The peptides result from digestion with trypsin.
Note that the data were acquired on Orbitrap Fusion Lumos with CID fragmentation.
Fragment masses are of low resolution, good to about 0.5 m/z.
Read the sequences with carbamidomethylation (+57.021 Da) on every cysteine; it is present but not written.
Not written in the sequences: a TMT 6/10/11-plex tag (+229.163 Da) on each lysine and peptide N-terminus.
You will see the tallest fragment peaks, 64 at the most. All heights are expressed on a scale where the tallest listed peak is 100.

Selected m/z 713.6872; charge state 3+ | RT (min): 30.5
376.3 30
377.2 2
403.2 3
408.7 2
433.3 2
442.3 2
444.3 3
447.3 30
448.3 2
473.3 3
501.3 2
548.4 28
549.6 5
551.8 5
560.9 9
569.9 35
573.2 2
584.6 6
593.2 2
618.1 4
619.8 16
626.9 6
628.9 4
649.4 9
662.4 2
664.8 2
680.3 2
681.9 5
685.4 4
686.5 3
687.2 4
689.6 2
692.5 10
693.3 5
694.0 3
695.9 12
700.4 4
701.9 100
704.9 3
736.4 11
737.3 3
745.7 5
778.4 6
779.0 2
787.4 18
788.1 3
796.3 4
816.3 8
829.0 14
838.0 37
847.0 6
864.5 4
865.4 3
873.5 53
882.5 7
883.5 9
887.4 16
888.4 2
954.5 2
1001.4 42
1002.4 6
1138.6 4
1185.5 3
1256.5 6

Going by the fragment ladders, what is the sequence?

The precursor at m/z 713.6872 with charge 3+ has a neutral mass of 2138.040 Da.

y series, read from the C-terminus, beginning at water plus a proton (19.018):
y1 376.3: +357.3 = K(+229.16)
y2 447.3: +71.0 = A
y3 548.4: +101.1 = T
y4 649.4: +101.0 = T
y5 736.4: +87.0 = S
y6 883.5: +147.1 = possibly F, or M(+15.99)
y7 954.5: +71.0 = A
y9 1138.6: +184.1 = a gap that fits A + L/I, or P + S (order open)
Step from the last y ion to MH+: 1000.4 = a stretch of undetermined residues

Here is the b series, read from the N-terminus and starting from a proton (1.007):
b2 473.3: +472.3 = a gap that fits D + Q, or E + N, or G + W, or R + S, after taking off the terminal +229.16 (order open)
b4 685.4: +212.1 = a gap that fits D + P, or L/I + V (order open)
b5 816.3: +130.9 = M
b6 887.4: +71.1 = A
b7 1001.4: +114.0 = N
b9 1185.5: +184.1 = a gap that fits A + L/I, or P + S (order open)
b10 1256.5: +71.0 = A

Putting the steps together: {472.3}{212.1}MAN{184.1}A{147.1}STTAK. This is not a full sequence.

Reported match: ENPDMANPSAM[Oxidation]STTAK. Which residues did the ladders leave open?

The gap of 472.3 is [TMT6plex]-EN, calculated 472.248.
The gap of 212.1 is PD, calculated 212.080.
The gap of 184.1 is PS, calculated 184.085.
The gap of 147.1 is M[Oxidation], calculated 147.035.
Its calculated mass is 2138.039 Da, and the precursor gives 2138.040.

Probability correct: 99%
Peaks accounted for: 376.3 is y1, 377.2 is y1 M+1, 442.3 is y6++, 447.3 is y2, 448.3 is y2 M+1, 473.3 is b2, 548.4 is y3, 560.9 is y9-H2O++, 569.9 is y9++, 619.8 is b10-H2O++, 626.9 is y10++, 628.9 is b10++, 649.4 is y4, 662.4 is y11++, 685.4 is b4, 736.4 is y5, 737.3 is y5 M+1, 787.4 is b13-H2O++, 796.3 is b13++, 816.3 is b5, 838.0 is b14-H2O++, 847.0 is b14++, 873.5 is b15-H2O++, 883.5 is y6, 887.4 is b6, 888.4 is b6 M+1, 954.5 is y7, 1001.4 is b7, 1002.4 is b7 M+1, 1138.6 is y9, 1185.5 is b9, 1256.5 is b10